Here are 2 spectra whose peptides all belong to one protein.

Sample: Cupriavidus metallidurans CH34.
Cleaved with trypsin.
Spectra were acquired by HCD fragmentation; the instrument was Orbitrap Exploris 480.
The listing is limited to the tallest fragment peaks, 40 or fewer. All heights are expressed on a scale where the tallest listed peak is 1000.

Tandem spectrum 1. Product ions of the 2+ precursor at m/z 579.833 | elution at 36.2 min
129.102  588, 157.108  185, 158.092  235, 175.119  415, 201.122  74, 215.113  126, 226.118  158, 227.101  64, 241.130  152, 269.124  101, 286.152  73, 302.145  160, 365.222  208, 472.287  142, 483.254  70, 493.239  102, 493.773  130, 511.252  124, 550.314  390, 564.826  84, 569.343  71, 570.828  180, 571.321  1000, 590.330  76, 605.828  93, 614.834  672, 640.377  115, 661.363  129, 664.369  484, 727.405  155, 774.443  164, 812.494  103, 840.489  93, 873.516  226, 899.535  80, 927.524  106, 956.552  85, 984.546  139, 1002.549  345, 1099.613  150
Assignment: REVIAASLSGR [0.99]
Assignments:
- 175.12: y1
- 590.33: y6
- 661.36: y7
- 774.44: y8
- 873.52: y9
- 1002.55: y10
- 286.15: b2
- 569.34: b5
- 640.38: b6
- 727.41: b7
- 840.49: b8
- 927.52: b9
- 984.55: b10
- 157.11: y1-H2O
- 158.09: y1-NH3
- 215.11: y2-NH3
- 302.15: y3-NH3
- 269.12: b2-NH3
- 812.49: a8
- 899.54: a9
- 956.55: a10
- 570.83: precursor-H2O++
- 571.32: precursor-NH3++
- 201.12: int. SL

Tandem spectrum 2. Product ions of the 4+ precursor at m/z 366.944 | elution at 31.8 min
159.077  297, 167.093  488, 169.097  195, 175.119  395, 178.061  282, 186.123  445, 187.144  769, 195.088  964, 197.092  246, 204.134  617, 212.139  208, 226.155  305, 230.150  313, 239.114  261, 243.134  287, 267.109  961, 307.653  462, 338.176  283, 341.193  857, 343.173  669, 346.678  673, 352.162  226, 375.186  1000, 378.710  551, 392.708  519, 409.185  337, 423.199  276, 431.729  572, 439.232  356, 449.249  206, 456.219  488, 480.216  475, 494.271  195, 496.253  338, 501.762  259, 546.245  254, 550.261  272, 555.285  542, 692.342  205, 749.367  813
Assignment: RRGDEAVLEYTR [0.99]
Assignments:
- 175.12: y1
- 439.23: y3
- 243.13: b4++
- 307.65: b5++
- 343.17: b6++
- 392.71: b7++
- 449.25: b8++
- 550.26: y4-H2O

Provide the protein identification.
Histidinol dehydrogenase (hisD, Q1LIA6).

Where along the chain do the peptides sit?
RRGDEAVLEYTR (52-63), REVIAASLSGR (309-319).

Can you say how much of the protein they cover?
23 of 444 residues; coverage 5%.